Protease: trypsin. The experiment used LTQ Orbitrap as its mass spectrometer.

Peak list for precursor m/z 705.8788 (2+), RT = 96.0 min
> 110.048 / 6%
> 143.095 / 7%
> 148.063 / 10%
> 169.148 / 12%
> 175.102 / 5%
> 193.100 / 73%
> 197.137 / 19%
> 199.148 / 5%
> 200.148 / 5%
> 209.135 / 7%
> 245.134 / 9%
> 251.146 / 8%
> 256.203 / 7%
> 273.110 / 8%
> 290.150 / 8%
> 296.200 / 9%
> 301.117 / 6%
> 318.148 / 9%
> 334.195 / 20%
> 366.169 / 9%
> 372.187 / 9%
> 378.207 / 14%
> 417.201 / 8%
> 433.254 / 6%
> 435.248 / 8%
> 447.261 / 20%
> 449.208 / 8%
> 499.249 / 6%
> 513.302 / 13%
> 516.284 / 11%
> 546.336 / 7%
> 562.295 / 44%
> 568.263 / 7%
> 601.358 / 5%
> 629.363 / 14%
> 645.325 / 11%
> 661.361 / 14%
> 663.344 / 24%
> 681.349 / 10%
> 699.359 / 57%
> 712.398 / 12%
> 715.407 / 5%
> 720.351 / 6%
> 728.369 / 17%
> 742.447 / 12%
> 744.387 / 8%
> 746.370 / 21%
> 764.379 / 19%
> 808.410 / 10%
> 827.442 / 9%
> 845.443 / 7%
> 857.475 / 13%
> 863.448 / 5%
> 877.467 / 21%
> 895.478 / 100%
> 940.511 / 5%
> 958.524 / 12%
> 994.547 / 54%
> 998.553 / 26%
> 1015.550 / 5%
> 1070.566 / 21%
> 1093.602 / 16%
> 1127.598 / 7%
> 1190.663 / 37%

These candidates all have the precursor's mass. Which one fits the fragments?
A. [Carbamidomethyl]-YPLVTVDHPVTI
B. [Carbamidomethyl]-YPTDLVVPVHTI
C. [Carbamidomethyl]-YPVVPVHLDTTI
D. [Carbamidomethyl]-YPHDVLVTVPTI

C
b and y ions matched to peaks: 4 for A, 4 for B, 8 for C and 2 for D.

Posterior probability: 90%
Marked peaks: y3 = 334.195, y5 = 562.295, y6 = 699.359, y8 = 895.478, y9 = 994.547, y10 = 1093.602, y11 = 1190.663, b2 = 318.148, b4 = 516.284, b6 = 712.398, y6-H2O = 681.349, y8-H2O = 877.467, a1 = 193.100, a2 = 290.150, HL internal = 251.146, VPVH internal = 433.254, PVHLDT internal = 663.344